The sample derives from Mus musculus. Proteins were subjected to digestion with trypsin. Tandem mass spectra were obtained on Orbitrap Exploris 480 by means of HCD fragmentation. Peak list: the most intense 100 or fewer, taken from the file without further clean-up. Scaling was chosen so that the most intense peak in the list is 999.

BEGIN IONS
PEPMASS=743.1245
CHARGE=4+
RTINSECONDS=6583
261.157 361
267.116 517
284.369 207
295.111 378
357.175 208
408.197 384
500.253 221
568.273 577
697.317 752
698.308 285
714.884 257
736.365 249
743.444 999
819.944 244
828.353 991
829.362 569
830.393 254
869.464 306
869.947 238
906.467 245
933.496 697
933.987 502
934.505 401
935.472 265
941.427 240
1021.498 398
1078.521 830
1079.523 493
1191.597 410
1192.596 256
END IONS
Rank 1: DIQTNVYIKHPVSLEQYLMEGSYNK
Match confidence: high, 90%
Close rivals: none close
PTMs: none
Mass error: +1.6 ppm
Bonds covered: 8 of 24
Protein: 26S proteasome non-ATPase regulatory subunit 8 (Psmd8, Q9CX56)
Taxon: Mus musculus
Neutral mass: 2968.469 Da
Fragment assignments: y2 (261.157) | b3 (357.175) | internal-YLM (408.197) | y5 (568.273) | y6 (697.317) | y7 (828.353) | y7 13C (829.362) | b15 2+ (869.464) | b16 2+ (933.496) | y8 (941.427)